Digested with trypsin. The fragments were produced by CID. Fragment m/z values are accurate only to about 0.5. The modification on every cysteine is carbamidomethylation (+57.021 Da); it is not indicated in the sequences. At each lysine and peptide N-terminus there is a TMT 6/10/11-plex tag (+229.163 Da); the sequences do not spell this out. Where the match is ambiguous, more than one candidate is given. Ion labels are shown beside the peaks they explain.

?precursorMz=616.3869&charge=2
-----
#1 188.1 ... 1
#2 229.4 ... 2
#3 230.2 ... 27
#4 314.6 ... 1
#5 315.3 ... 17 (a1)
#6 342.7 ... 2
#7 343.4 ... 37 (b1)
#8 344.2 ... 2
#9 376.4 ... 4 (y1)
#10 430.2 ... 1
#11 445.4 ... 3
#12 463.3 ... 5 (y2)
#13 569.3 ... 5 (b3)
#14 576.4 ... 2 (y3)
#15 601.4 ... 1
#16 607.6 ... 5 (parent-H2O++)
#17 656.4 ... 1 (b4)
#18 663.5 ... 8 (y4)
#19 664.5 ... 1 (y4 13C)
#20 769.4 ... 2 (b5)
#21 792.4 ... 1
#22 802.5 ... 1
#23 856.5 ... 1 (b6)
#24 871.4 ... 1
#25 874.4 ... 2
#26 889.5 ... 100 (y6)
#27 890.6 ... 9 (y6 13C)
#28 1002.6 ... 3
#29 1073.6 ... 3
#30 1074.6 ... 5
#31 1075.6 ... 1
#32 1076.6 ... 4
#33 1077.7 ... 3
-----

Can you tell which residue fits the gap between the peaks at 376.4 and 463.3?
The peaks are 86.9 apart, matching serine (S) with residue mass 87.0.

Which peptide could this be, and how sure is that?
1. IPESLSK: 0.99

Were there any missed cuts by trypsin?
Missed cleavages: none.

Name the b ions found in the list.
b1, b3, b4, b5 and b6.